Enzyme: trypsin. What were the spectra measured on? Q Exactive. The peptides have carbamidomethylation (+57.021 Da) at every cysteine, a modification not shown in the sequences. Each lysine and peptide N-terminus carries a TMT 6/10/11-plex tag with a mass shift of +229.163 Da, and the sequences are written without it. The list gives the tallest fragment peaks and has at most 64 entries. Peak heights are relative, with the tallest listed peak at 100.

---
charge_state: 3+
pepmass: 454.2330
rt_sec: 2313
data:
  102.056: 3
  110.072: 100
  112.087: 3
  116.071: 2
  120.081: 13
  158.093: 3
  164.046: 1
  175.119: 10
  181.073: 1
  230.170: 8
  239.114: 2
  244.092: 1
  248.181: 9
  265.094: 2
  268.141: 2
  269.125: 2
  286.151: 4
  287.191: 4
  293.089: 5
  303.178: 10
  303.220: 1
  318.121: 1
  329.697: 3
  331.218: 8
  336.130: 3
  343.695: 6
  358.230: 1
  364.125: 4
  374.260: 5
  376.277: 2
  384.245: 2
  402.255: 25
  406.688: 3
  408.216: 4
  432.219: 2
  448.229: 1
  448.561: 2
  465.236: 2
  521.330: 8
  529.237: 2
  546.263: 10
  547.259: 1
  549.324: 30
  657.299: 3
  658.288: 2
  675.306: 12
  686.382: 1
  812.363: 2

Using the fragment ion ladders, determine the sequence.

The precursor sits at m/z 454.2330 with charge 3+, so the neutral mass is 1359.677 Da.

We read the y series from the C-terminus, starting from water plus a proton (19.018):
y1 175.119: +156.101 = R
y2 303.178: +128.059 = Q
y3 432.219: +129.041 = E
y4 546.263: +114.044 = N
y5 675.306: +129.043 = E
y6 812.363: +137.057 = H
Going from the last y ion to the whole peptide (MH+): 548.32 = maybe R + Y, after taking off the terminal +229.16; order not shown

Reading the b ions from the N-terminus, with a proton (1.007) as the start:
b1 331.218: +330.211 = T with the terminal +229.16
b2 402.255: +71.037 = A
b3 549.324: +147.069 = F
b4 686.382: +137.058 = H

The spectrum is assigned to TAFHENEQR, calculated mass 1359.673 Da.

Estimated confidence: 99%
Labelled peaks:
y1 175.119
y2 303.178
y3 432.219
y4 546.263
y5 675.306
y6 812.363
y6^2 406.688
b1 331.218
b2 402.255
b3 549.324
b4 686.382
b4^2 343.695
b5^2 408.216
b6^2 465.236
y1-NH3 158.093
y2-NH3 286.151
y4-NH3 529.237
y5-H2O 657.299
b2-H2O 384.245
a1 303.220
a2 374.260
a3 521.330
prec-H2O^3 448.229
prec-NH3^3 448.561
internal EN 244.092
E immonium 102.056
H immonium 110.072
R-NH3 immonium 112.087
F immonium 120.081
tag ion 230.170